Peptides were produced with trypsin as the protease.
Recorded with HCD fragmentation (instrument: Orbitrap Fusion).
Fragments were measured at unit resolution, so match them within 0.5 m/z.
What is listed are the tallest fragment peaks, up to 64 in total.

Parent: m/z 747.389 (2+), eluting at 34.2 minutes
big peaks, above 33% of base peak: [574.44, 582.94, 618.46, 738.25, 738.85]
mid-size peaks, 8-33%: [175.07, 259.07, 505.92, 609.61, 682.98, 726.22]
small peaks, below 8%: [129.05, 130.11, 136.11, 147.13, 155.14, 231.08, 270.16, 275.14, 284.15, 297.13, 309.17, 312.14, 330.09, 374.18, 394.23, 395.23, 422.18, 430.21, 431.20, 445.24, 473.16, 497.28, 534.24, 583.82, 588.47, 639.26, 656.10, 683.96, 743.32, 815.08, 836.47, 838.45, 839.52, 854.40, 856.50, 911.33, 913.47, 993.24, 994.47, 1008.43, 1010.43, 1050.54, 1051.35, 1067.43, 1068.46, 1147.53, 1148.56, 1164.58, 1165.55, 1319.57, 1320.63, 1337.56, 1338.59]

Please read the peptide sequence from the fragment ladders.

Since the precursor at m/z 747.389 has charge 2+, its neutral mass is 1492.763 Da.

The y series is read from the C-terminus and starts from water plus a proton (19.018):
y1 175.07: +156.05 = R
y3 430.21: +255.14 = perhaps R + V (order unknown)
y 743.32: +313.11 = a gap of unknown composition
y 856.50: +113.18 = L/I
y 913.47: +56.97 = G
y 1010.43: +96.96 = P
y 1067.43: +57.00 = G
y 1164.58: +97.15 = P
Step from the last y ion to MH+: 329.19 = a gap of unknown composition

b ladder, read from the N-terminal end, beginning with a proton (1.007):
b2 259.07: +258.06 = maybe E + E
b3 330.09: +71.02 = A
b 1319.57: +989.48 = a gap of unknown composition
From the final b ion to the whole peptide (MH+ minus water): 156.19 = R

Partial sequence: (258.06 Da)APGPGL(313.11 Da)(255.14 Da)R. L = Leu or Ile.

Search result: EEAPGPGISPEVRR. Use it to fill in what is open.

EE accounts for the 258.06 gap (calc. 258.085).
SPE accounts for the 313.11 gap (calc. 313.127).
VR accounts for the 255.14 gap (calc. 255.170).
The whole peptide comes to 1492.763 Da, against 1492.763 measured.

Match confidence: 99%
Ions assigned: 175.07 y1, 231.08 a2, 259.07 b2, 312.14 b3-H2O, 330.09 b3, 430.21 y3, 505.92 y9²⁺, 534.24 y10²⁺, 582.94 y11²⁺, 609.61 y12-H2O²⁺, 618.46 y12²⁺, 639.26 y5-NH3, 682.98 y13²⁺, 726.22 y6-NH3, 738.25 p-H2O²⁺, 743.32 y6, 856.50 y7, 913.47 y8, 1010.43 y9, 1050.54 y10-NH3, 1067.43 y10, 1068.46 y10 iso1, 1147.53 y11-NH3, 1148.56 y11-NH3 iso1, 1164.58 y11, 1165.55 y11 iso1, 1319.57 b13, 1320.63 b13 iso1